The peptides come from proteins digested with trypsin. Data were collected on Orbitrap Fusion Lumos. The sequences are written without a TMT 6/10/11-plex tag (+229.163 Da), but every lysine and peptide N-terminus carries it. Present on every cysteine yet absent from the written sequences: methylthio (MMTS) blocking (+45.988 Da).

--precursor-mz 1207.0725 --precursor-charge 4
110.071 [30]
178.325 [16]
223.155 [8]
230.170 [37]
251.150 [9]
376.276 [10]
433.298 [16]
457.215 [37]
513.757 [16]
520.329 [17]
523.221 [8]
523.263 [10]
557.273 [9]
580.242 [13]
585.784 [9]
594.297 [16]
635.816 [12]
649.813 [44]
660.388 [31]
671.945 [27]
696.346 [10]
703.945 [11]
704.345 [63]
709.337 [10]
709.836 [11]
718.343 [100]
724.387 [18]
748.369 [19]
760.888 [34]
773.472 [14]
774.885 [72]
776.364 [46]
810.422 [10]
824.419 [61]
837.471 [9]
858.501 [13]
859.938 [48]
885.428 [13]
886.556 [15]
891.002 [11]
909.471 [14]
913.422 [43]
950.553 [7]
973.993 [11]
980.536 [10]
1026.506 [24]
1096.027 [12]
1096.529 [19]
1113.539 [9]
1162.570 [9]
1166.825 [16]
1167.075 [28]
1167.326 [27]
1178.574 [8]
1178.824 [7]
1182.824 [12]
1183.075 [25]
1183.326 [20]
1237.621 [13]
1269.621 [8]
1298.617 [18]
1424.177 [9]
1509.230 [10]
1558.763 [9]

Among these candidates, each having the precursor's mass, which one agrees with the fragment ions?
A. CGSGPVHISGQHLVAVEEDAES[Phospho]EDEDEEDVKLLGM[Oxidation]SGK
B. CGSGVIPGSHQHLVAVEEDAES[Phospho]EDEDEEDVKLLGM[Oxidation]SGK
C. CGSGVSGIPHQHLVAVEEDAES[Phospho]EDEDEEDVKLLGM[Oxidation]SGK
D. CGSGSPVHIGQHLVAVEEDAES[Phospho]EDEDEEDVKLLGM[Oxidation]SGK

A, i.e. CGSGPVHISGQHLVAVEEDAES[Phospho]EDEDEEDVKLLGM[Oxidation]SGK. The b and y ions that match come to 26 for A, 19 for B, 19 for C and 21 for D.

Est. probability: 99%
Peak identities:
- 718.343: b12 2+
- 774.885: b13 2+
- 824.419: b14 2+
- 859.938: b15 2+
- 776.364: b6
- 649.813: b11 2+
- 913.422: b7
- 457.215: b7 2+
- 230.170: whole tag
- 660.388: y5-CH4SO
- 110.071: Imm-H
- 671.945: y9-CH4SO 2+
- 1026.506: b8
- 748.369: a6
- 1096.529: b19 2+ 13C
- 1298.617: b11
- 724.387: y5
- 520.329: y3
- 433.298: y2
- 513.757: b8 2+
- 886.556: y7-CH4SO
- 909.471: b16 2+
- 773.472: y6-CH4SO
- 580.242: b4
- 885.428: a7
- 1096.027: b19 2+
- 703.945: y9 2+
- 973.993: b17 2+
- 709.836: b12-NH3 2+
- 376.276: y1
- 709.337: b12-H2O 2+
- 251.150: internal-HI
- 557.273: b9 2+
- 837.471: y6
- 1113.539: b9
- 585.784: b10 2+
- 523.221: b3
- 223.155: internal-HI-CO
- 950.553: y7